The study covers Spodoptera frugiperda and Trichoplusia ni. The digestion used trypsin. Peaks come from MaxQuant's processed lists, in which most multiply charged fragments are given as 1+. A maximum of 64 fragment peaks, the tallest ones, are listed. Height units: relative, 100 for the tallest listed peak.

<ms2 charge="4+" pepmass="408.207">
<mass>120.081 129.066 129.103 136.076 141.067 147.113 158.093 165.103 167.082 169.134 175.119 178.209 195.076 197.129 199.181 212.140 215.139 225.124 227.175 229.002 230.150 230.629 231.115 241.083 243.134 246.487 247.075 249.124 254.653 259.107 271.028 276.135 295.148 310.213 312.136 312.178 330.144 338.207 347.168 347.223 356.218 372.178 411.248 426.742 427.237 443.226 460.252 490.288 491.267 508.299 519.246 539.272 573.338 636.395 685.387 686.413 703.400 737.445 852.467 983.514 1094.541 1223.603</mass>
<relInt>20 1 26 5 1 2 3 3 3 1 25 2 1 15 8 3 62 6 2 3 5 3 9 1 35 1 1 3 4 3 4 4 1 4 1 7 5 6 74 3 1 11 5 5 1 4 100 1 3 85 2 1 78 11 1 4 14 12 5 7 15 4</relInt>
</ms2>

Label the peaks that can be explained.
* 175.119 = y1 +R
* 312.178 = y2 +H
* 411.248 = y3 +V
* 508.299 = y4 +P
* 254.653 = y4^2+
* 636.395 = y5 +K
* 737.445 = y6 +T
* 246.487 = y6^3+
* 852.467 = y7 +D
* 426.742 = y7^2+
* 983.514 = y8 +M
* 243.134 = b2 +LE
* 372.178 = b3 +E
* 519.246 = b4 +F
* 158.093 = y1-NH3
* 295.148 = y2-NH3
* 490.288 = y4-H2O
* 1094.541 = y9-NH3
* 225.124 = b2-H2O
* 215.139 = a2
* 169.134 = internal PV-CO
* 197.129 = internal PV
* 212.140 = internal TK-H2O
* 230.150 = internal TK
* 247.075 = internal MD
* 276.135 = internal FQ
* 120.081 = Imm-F

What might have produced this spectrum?
LEEFQMDTKPVHR 0.99

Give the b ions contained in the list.
b2, b3 and b4.